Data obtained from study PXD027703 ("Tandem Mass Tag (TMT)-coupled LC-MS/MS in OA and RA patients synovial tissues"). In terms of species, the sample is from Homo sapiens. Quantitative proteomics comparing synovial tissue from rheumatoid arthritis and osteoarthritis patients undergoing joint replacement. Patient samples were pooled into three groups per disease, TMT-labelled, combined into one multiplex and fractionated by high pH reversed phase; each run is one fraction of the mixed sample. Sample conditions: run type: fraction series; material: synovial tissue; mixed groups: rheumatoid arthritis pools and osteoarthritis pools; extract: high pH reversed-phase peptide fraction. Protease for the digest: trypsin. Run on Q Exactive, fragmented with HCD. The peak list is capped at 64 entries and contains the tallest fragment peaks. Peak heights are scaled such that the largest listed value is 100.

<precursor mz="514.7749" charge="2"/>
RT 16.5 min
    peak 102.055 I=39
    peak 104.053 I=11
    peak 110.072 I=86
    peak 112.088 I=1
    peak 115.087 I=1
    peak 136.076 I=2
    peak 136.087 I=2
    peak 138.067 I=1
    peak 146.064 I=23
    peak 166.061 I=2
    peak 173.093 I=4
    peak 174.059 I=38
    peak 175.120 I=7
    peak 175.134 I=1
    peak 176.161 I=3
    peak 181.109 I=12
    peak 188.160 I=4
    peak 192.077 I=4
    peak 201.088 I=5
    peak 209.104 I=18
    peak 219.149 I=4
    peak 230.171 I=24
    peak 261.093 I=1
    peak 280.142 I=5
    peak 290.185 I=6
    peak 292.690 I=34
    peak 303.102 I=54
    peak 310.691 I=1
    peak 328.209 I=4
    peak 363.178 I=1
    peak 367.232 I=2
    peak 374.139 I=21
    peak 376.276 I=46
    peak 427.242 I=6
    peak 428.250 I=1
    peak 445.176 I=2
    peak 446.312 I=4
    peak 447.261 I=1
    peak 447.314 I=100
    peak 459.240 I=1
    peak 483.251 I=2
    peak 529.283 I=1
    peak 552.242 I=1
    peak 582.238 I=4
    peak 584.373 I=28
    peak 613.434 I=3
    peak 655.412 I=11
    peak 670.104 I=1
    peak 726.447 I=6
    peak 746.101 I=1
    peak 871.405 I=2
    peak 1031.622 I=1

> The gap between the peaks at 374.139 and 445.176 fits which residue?
They sit 71.037 apart, and that matches alanine (A) (residue mass 71.037).

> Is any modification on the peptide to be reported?
Yes; acetylation on the N-terminus and a TMT 6/10/11-plex tag on K7.

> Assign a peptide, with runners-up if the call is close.
1. [Acetyl]-MEAAHAK[TMT6plex], 0.99

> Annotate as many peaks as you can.
  447.314 y2
  110.072 immonium H
  303.102 b2
  376.276 y1
  102.055 immonium E
  174.059 b1
  584.373 y3
  230.171 tag ion
  146.064 a1
  374.139 b3
  209.104 int(AH)
  181.109 int(AH-28)
  104.053 immonium M
  655.412 y4
  726.447 y5
  201.088 int(EA)
  280.142 int(AAH)
  173.093 int(EA-28)
  328.209 y4^2
  582.238 b5
  445.176 b4
  428.250 y6^2

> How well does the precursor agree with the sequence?
The computed m/z is 514.7735; the error is therefore +2.8 ppm.

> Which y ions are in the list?
y1, y2, y3, y4, y5 and y6.

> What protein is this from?
Sarcoplasmic/endoplasmic reticulum calcium ATPase 1 (ATP2A1, O14983), residues 1 to 7.